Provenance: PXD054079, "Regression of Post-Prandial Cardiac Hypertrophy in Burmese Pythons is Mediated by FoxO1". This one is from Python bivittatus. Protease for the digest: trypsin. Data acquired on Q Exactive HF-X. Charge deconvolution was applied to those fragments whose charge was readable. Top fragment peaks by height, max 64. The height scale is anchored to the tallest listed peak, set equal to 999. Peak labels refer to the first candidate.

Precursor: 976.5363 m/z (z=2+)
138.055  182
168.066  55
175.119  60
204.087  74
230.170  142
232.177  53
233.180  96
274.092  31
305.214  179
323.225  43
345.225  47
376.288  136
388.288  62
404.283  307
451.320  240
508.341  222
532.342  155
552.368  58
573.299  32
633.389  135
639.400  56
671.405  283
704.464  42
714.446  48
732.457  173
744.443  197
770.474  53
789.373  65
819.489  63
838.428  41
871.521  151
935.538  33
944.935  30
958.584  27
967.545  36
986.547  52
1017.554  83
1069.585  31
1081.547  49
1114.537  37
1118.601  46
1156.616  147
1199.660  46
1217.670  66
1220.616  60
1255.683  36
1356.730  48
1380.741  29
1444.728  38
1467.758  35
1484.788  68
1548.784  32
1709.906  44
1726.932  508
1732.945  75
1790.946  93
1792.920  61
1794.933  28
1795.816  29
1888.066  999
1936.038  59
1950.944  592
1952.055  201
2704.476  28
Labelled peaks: 305.214 is tag ion, 376.288 is a1, 404.283 is b1, 451.320 is y1, 508.341 is y2, 532.342 is b2, 633.389 is b3, 671.405 is y3, 704.464 is a4, 714.446 is b4-H2O, 732.457 is b4, 770.474 is y4, 819.489 is b5, 871.521 is y5, 986.547 is y6, 1017.554 is b7-CH4SO, 1069.585 is y7-CH4SO, 1081.547 is b7, 1118.601 is b8-CH4SO, 1156.616 is y8-CH4SO, 1217.670 is b9-CH4SO, 1220.616 is y8, 1255.683 is y9-CH4SO, 1356.730 is y10-CH4SO, 1380.741 is b10-CH4SO, 1444.728 is b10, 1484.788 is y11-CH4SO, 1548.784 is y11, 1952.055 is prec
Candidates, best first:
* [TMTpro]-VQTVSM[Oxidation]DTVYGK[TMTpro]: high
Modifications: a TMTpro tag on the N-terminus, oxidation on M6 and a TMTpro tag on K12; Mass error: -0.1 ppm; Share of listed intensity explained: 44%; Backbone bonds with an ion: 11 of 11; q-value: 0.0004; Neutral mass: 1951.058 Da; Residues whose order the peaks leave open: none